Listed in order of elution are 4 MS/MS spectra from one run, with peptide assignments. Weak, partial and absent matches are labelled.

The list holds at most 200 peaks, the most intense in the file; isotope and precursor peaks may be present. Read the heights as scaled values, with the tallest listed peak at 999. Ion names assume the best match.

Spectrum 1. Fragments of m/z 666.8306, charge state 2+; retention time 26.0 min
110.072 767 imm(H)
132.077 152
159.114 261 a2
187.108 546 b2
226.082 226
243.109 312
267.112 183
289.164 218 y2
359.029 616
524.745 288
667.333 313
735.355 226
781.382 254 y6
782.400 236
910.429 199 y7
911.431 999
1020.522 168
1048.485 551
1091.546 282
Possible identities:
- SVVHETVYENR - 0.90
Bonds covered: 4 of 10

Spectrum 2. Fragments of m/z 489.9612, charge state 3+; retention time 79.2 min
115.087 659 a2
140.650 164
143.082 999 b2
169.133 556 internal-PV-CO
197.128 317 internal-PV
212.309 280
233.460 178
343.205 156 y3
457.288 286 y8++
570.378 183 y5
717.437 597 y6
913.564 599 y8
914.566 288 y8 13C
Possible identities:
- AAELGLPVFVKPAR - 0.90
Bonds covered: 5 of 13

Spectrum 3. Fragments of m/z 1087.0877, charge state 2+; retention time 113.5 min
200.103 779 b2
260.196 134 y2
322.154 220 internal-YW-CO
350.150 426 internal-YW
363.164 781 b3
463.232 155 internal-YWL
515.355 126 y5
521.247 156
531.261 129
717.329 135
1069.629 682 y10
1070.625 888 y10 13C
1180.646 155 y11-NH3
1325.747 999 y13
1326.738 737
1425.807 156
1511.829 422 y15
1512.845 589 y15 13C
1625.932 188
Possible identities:
- AQYWLSVGAQPTEQVAAILK - 0.90
Bonds covered: 7 of 19

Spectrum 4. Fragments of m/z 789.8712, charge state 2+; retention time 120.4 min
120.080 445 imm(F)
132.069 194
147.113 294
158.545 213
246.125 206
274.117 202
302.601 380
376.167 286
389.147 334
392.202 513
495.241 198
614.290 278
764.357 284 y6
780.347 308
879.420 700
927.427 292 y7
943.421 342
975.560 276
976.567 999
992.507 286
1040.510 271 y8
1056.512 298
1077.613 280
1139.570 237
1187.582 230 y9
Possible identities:
- M[Oxidation]PFFLYSLEEMR - 0.80
- MPFFLYSLEEM[Oxidation]R - 0.05

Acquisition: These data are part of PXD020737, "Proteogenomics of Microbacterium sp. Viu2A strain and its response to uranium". Derived from Microbacterium sp. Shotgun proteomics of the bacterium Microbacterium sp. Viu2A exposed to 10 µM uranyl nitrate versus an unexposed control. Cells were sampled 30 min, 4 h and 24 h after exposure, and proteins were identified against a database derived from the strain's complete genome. Experimental condition: strain: Viu2A. Proteolysis: trypsin. Note that the instrument was Q Exactive HF.